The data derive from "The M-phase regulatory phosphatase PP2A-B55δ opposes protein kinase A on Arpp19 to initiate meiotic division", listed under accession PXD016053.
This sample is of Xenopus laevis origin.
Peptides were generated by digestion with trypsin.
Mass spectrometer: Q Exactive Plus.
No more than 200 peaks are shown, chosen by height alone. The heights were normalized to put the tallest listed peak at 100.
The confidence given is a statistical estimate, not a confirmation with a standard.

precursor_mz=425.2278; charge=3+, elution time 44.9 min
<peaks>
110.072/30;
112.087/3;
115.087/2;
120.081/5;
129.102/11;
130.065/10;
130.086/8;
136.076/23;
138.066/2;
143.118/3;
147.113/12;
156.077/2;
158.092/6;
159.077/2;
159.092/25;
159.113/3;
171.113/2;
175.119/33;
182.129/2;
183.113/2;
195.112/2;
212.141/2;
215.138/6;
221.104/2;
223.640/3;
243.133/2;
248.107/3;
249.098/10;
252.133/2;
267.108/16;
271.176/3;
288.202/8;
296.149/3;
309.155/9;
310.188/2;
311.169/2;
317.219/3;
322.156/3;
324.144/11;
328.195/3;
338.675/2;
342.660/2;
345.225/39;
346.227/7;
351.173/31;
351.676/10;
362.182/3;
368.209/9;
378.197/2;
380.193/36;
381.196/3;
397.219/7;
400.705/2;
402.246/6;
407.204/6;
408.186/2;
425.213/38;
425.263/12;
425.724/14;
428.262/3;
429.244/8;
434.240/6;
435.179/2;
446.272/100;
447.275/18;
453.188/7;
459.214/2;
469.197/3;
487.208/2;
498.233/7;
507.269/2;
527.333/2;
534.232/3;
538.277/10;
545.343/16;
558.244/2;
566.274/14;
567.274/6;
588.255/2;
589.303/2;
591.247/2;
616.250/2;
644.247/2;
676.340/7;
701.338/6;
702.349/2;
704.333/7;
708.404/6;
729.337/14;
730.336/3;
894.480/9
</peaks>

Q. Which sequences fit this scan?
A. LEHWYVTGLR
Certainty: firm, 99%

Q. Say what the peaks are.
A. y4 at 446.272 | y3 at 345.225 | b3 at 380.193 | y1 at 175.119 | Imm-H at 110.072 | Imm-W at 159.092 | Imm-Y at 136.076 | y4 iso1 at 447.275 | y5 at 545.343 | int EH at 267.108 | b5 at 729.337 | b4 at 566.274 | int HW at 324.144 | int EH-18 at 249.098 | a4 at 538.277 | y7 at 894.480 | y4-17 at 429.244 | y2 at 288.202 | y3 iso1 at 346.227 | int EHW at 453.188 | y1-17 at 158.092 | y6 at 708.404 | b4 iso1 at 567.274 | a2 at 215.138 | a5 at 701.338 | y4^2 at 223.640 | b3-18 at 362.182 | y2-17 at 271.176 | b5 iso1 at 730.336 | y3-17 at 328.195 | b3 iso1 at 381.196 | int HW-28 at 296.149 | Imm-R-17 at 112.087 | int GL-28 at 143.118 | y4-18 at 428.262 | int GL at 171.113 | int TG at 159.077 | y5-18 at 527.333 | int EHW-18 at 435.179 | int EHWY at 616.250 | int HWY at 487.208 | y8-18^2 at 507.269 | b2 at 243.133